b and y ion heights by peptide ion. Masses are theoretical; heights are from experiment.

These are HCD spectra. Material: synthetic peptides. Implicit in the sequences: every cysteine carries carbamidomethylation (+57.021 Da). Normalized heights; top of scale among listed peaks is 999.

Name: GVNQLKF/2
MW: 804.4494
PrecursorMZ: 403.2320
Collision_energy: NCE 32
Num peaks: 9
157.097 539 b2
166.086 809 y1
271.140 130 b3
294.181 999 y2
399.199 90 b4
407.265 450 y3
512.283 30 b5
535.324 110 y4
649.367 699 y5

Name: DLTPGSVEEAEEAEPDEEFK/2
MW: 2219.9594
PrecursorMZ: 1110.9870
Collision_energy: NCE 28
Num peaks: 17
147.113 20 y1
229.118 100 b2
294.181 50 y2
330.166 60 b3
423.224 20 y3
552.266 40 y4
571.272 20 b6
764.346 360 y6
893.389 90 y7
946.408 999 y17++
964.426 100 y8
996.931 140 y18++
1093.468 80 y9
1222.511 60 y10
1293.548 60 y11
1422.591 30 y12
1551.633 20 y13

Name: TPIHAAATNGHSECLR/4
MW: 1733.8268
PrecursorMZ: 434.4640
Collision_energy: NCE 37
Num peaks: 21
175.119 440 y1
199.108 40 b2
288.203 30 y2
401.187 210 y6++
429.698 50 y7++
448.234 170 y3
449.251 50 b4
475.221 60 y13+++
486.719 50 y8++
537.243 120 y9++
572.762 90 y10++
577.276 260 y4
643.799 100 y12++
644.307 40 b13++
664.308 999 y5
801.367 200 y6
858.389 220 y7
972.432 160 y8
1073.479 50 y9
1215.553 100 y11
1286.591 50 y12

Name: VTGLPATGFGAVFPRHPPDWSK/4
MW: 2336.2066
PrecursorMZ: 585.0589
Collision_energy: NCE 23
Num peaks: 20
201.123 70 b2
258.145 20 b3
371.229 70 b4
547.616 10 y14+++
560.288 10 y9++
566.623 20 y15+++
600.306 20 y16+++
633.823 10 y10++
656.336 999 y18+++
694.030 20 y19+++
697.388 10 b8
713.037 40 y20+++
718.875 10 y12++
746.720 30 y21+++
747.386 70 y13++
820.920 20 y14++
849.431 40 y15++
899.955 50 y16++
935.473 20 y17++
984.000 50 y18++

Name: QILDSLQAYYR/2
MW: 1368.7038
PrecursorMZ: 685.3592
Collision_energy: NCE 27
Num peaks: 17
175.119 120 y1
242.150 529 b2
338.182 170 y2
355.234 120 b3
470.261 30 b4
501.246 270 y3
508.246 10 y8++
557.293 50 b5
564.788 50 y9++
572.283 519 y4
670.377 20 b6
700.341 659 y5
813.425 260 y6
900.457 519 y7
1015.484 679 y8
1128.568 999 y9
1241.652 40 y10

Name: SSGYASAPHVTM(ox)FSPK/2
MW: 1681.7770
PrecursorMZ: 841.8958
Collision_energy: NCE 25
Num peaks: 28
232.093 40 b3
244.166 180 y2
331.198 60 y3
395.156 50 b4
466.193 140 b5
478.266 20 y4
481.742 10 y8++
530.268 100 y9++
553.225 50 b6
565.787 50 y10++
609.303 140 y11++
624.262 150 b7
644.821 130 y12++
721.315 10 b8
726.349 190 y6
754.864 170 y14++
798.380 40 y15++
825.417 40 y7
858.374 40 b9
957.442 90 b10
962.476 40 y8
1058.490 10 b11
1059.529 999 y9
1130.566 160 y10
1217.598 270 y11
1288.635 130 y12
1352.594 40 b13
1439.626 130 b14

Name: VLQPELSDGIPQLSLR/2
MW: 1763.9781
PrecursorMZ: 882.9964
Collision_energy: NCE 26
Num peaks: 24
175.119 20 y1
213.160 170 b2
288.203 20 y2
341.218 280 b3
375.235 70 y3
488.319 30 y4
567.314 30 b5
616.378 10 y5
680.398 60 b6
712.891 739 y13++
713.430 999 y6
767.430 30 b7
776.920 130 y14++
826.515 30 y7
882.457 60 b8
883.536 200 y8
939.478 40 b9
998.563 110 y9
1052.562 100 b10
1085.595 250 y10
1198.679 100 y11
1327.722 20 y12
1424.774 579 y13
1552.833 10 y14

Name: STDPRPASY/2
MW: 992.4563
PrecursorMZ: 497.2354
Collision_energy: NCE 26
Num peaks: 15
182.081 140 y1
189.087 320 b2
269.113 90 y2
304.114 130 b3
345.682 80 y6++
403.196 60 y7++
406.698 20 b8++
437.203 50 y4
453.719 30 y8++
557.268 50 b5
593.304 20 y5
690.357 999 y6
725.358 60 b7
805.384 300 y7
812.390 90 b8

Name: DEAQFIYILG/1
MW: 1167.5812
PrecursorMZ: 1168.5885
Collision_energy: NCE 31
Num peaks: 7
245.077 480 b2
316.114 500 b3
444.173 689 b4
591.241 999 b5
704.325 539 b6
867.388 400 b7
980.472 90 b8

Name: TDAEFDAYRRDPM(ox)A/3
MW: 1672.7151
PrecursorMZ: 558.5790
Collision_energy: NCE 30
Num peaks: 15
217.082 440 b2
237.090 20 y2
288.119 80 b3
334.143 160 y3
417.162 20 b4
462.721 40 y7++
498.240 160 y8++
555.753 40 y9++
629.288 360 y10++
670.797 30 b11++
693.809 330 y11++
719.323 30 b12++
729.328 999 y12++
786.841 460 y13++
924.436 20 y7